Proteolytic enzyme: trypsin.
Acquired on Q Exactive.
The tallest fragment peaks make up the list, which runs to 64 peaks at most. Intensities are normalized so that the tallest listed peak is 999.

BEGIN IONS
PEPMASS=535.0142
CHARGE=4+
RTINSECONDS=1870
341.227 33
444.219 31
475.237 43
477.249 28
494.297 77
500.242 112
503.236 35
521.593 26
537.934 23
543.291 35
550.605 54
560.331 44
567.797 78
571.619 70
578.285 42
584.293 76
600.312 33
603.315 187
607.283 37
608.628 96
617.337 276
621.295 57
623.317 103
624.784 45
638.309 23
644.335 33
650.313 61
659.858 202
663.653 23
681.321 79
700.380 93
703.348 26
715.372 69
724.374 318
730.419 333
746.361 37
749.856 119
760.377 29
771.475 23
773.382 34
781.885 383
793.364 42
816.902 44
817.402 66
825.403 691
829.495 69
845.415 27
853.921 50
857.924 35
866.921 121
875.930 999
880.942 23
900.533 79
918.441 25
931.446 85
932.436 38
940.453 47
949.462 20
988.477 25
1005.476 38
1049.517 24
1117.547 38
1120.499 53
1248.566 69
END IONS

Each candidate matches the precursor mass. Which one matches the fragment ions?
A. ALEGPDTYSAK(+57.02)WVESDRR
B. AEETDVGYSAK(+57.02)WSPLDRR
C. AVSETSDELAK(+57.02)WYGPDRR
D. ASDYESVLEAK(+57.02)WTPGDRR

Answer: C

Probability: 90%
Fragment assignments: 475.237 (y7^2), 521.593 (y12^3), 543.291 (y4), 550.605 (y13^3), 567.797 (y8^2), 584.293 (y14^3), 600.312 (y5), 603.315 (y9^2), 659.858 (y10^2), 715.372 (y11-H2O^2), 724.374 (y11^2), 746.361 (y6-NH3), 773.382 (y12-NH3^2), 781.885 (y12^2), 816.902 (y13-NH3^2), 817.402 (y13-NH3^2 13C), 825.403 (y13^2), 866.921 (y14-H2O^2), 875.930 (y14^2), 931.446 (y7-H2O), 932.436 (b9), 940.453 (y15^2), 949.462 (y7), 1117.547 (y8-NH3)